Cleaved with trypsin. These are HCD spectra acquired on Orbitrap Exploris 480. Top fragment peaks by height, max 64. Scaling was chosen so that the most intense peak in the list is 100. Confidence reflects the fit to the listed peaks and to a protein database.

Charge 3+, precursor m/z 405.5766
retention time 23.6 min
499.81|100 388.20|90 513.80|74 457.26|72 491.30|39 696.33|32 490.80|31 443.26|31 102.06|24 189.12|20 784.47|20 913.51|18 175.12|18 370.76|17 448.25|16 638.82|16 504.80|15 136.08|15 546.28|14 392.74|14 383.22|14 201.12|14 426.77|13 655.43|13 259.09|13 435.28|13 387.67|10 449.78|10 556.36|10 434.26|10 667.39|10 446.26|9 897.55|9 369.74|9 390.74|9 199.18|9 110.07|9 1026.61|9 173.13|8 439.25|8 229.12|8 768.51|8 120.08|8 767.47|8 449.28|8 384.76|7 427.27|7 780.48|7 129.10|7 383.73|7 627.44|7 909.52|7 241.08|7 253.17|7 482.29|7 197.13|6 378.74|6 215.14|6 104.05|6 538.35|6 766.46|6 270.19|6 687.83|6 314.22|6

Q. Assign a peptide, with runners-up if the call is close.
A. LRGKTVEELLG, secure, 99%

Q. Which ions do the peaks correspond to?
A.
b9++	513.80
b8++	457.26
immonium E	102.06
y2+	189.12
b7+	784.47
b8+	913.51
b8-H2O++	448.25
b9-H2O++	504.80
b7++	392.74
b6+	655.43
b5+	556.36
b9+	1026.61
b7-H2O++	383.73
b2-NH3+	253.17
b5-H2O+	538.35
b7-H2O+	766.46
b2+	270.19